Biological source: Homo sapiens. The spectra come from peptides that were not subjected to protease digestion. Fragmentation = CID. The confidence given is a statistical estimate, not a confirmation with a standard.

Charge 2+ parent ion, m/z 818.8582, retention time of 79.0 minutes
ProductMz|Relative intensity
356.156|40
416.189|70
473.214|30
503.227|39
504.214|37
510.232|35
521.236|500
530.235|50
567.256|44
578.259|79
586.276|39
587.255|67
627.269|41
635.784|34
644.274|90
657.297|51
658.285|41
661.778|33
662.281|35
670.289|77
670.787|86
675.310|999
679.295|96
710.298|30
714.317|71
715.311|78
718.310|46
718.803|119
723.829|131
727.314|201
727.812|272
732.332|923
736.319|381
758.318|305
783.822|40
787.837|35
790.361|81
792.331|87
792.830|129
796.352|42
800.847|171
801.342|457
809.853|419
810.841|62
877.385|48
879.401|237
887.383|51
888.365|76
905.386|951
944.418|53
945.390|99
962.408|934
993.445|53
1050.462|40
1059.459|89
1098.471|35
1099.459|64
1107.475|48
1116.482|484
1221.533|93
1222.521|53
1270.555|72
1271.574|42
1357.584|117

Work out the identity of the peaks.
675.310 is y(7), 905.386 is b(10), 962.408 is b(11), 732.332 is y(8), 521.236 is y(5), 1116.482 is b(13), 809.853 is precursor-H2O^2, 736.319 is b(17)^2, 758.318 is b(9), 727.812 is b(17)-NH3^2, 879.401 is y(9), 727.314 is b(17)-H2O^2, 723.829 is y(16)-H2O^2, 1357.584 is b(16), 945.390 is b(11)-NH3, 679.295 is b(16)^2, 1221.533 is y(14), 644.274 is b(8), 1059.459 is b(12), 670.787 is b(16)-NH3^2, 578.259 is y(6), 715.311 is y(8)-NH3, 670.289 is b(16)-H2O^2, 888.365 is b(10)-NH3, 1270.555 is b(15), 714.317 is y(8)-H2O, 416.189 is b(4), 587.255 is b(7), 1099.459 is b(13)-NH3, 993.445 is y(10), 657.297 is y(7)-H2O, 887.383 is b(10)-H2O, 530.235 is b(6), 1107.475 is y(12), 877.385 is a(10), 658.285 is y(7)-NH3, 627.269 is b(15)-NH3^2, 356.156 is PGSN internal, 1050.462 is y(11), 503.227 is y(5)-H2O, 504.214 is y(5)-NH3, 1098.471 is b(13)-H2O, 510.232 is PGPGSN internal, 635.784 is b(15)^2, 473.214 is b(5)

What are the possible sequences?
GDSRGGGGNFGPGPGSNF
Estimated confidence: near certain, 99%

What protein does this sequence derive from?
Heterogeneous nuclear ribonucleoproteins A2/B1 (HNRNPA2B1, P22626), residues 210 to 227.